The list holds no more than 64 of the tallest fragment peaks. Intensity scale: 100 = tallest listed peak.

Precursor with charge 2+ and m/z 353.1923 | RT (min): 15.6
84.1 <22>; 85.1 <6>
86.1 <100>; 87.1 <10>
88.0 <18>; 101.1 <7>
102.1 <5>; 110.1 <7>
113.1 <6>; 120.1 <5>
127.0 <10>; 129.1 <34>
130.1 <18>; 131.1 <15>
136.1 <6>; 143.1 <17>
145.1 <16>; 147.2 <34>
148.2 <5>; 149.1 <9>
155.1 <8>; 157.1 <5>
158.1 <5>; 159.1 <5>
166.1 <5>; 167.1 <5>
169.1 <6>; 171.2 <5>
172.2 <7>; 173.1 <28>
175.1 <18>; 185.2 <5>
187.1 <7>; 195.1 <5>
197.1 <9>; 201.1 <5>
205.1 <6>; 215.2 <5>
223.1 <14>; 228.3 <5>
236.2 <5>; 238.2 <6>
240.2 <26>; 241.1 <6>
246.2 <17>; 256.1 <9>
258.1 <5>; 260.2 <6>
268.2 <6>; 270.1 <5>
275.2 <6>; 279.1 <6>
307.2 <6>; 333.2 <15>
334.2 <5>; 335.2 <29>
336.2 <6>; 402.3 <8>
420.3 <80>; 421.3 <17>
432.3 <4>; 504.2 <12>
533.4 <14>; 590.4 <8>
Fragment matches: 147.2 is y1, 246.2 is y2, 333.2 is y3, 420.3 is y4, 533.4 is y5, 590.4 is y6, 173.1 is b2, 129.1 is y1-H2O, 402.3 is y4-H2O, 155.1 is b2-H2O, 268.2 is b3-H2O, 88.0 is a1, 145.1 is a2, 86.1 is immonium L/I, 421.3 is y4 isotope
Putative peptide: DGISSVK, probability 0.99
PTMs: none
Precursor error: -0.6 ppm
Share of listed intensity explained: 49%
Cleavages seen: 6 of 6
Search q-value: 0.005
Order taken from the database: none

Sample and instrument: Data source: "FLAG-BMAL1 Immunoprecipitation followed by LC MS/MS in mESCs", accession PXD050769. This sample is of Mus musculus origin. Recorded for this sample: strain: embryonic stem cells; material: nuclear extract; genotype: FLAG-BMAL1 expressing; treatment: anti-FLAG immunoprecipitation; extract: anti-FLAG pull-down, on-bead tryptic digest. Digestion was done with trypsin. The instrument was LTQ Orbitrap, and the fragmentation method was HCD. Expect fragment mass errors of up to 0.5 m/z.